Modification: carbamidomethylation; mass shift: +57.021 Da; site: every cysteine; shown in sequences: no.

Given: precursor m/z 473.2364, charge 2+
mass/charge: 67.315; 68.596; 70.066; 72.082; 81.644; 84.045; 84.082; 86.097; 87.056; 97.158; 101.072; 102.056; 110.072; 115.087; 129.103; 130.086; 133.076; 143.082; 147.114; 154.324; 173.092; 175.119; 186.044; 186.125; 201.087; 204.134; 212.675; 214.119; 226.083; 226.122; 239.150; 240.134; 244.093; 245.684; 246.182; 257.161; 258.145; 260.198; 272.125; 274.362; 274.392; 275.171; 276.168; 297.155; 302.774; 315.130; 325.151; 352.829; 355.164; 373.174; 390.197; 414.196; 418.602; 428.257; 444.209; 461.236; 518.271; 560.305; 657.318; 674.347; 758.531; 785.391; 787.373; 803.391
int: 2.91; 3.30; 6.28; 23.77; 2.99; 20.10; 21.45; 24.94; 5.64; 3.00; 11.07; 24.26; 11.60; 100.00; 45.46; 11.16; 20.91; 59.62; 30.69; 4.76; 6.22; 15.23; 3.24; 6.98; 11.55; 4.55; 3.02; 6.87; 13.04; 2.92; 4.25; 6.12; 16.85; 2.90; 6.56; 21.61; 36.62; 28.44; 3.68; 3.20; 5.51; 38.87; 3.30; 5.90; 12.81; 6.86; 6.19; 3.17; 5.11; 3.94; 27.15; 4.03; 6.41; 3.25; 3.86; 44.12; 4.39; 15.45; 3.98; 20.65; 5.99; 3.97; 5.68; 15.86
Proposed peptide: AAENVADQK [99%]
Modified residues: none
Elemental formula: C38H64N12O16
Calculated mass: 944.4563 Da
Mass error: +2.0 ppm
Assignments: 72.082 = imm. V; 84.045 = imm. E-H2O; 84.082 = imm. K-NH3; 87.056 = imm. N; 101.072 = imm. Q; 102.056 = imm. E; 115.087 = a2; 129.103 = y1-H2O; 130.086 = y1-NH3; 143.082 = b2; 147.114 = y1; 173.092 = internal-AE-CO; 186.125 = internal-NV-CO; 201.087 = internal-AE; 214.119 = internal-NV; 226.083 = internal-EN-H2O; 244.093 = internal-EN; 257.161 = y2-H2O; 258.145 = y2-NH3; 272.125 = b3; 275.171 = y2; 315.130 = internal-AEN; 373.174 = y3-NH3; 390.197 = y3; 414.196 = internal-AENV; 444.209 = y4-NH3; 461.236 = y4; 560.305 = y5; 657.318 = y6-NH3; 674.347 = y6; 803.391 = y7

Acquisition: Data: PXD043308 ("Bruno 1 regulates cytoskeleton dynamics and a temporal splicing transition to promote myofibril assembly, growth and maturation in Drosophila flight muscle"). This sample is of Drosophila melanogaster origin. Recorded for this sample: material: flight muscle. The proteins were cleaved with trypsin. Measured on Q Exactive HF (HCD).